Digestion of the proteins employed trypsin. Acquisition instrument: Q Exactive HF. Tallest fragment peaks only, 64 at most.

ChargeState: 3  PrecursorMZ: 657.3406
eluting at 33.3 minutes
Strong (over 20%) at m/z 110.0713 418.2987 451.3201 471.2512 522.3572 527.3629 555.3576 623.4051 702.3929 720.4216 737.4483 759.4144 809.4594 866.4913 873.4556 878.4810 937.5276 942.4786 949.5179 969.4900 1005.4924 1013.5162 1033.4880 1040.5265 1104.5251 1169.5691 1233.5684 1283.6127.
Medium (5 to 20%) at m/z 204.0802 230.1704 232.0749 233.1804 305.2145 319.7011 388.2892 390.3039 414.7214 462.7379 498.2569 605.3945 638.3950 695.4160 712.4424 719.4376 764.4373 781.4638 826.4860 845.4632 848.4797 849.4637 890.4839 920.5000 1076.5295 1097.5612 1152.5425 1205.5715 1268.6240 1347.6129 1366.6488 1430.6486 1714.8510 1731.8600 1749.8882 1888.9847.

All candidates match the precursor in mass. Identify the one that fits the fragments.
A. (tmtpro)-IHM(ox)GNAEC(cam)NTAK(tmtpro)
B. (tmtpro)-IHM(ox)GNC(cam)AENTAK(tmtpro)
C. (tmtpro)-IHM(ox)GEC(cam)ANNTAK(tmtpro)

(tmtpro)-IHM(ox)GNC(cam)AENTAK(tmtpro), listed as B. Ion types: b and y; matched: 13 for A, 17 for B and 11 for C.

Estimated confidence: almost certain
Labelled peaks:
mz,ion
110.0713,Imm-H
204.0802,internal-C(cam)A-CO
232.0749,internal-C(cam)A
305.2145,intact tag
390.3039,a1
418.2987,b1
451.3201,y1
522.3572,y2
527.3629,a2
555.3576,b2
605.3945,y3-H2O
623.4051,y3
638.3950,b3-CH4SO
695.4160,b4-CH4SO
702.3929,b3
719.4376,y4-H2O
720.4216,y4-NH3
737.4483,y4
759.4144,b4
809.4594,b5-CH4SO
845.4632,a5
848.4797,y5-H2O
849.4637,y5-NH3
866.4913,y5
873.4556,b5
920.5000,y6-NH3
937.5276,y6
969.4900,b6-CH4SO
1005.4924,a6
1033.4880,b6
1040.5265,b7-CH4SO
1076.5295,a7
1097.5612,y7
1104.5251,b7
1169.5691,b8-CH4SO
1205.5715,a8
1233.5684,b8
1268.6240,y9
1283.6127,b9-CH4SO
1347.6129,b9
1430.6486,b10-H2O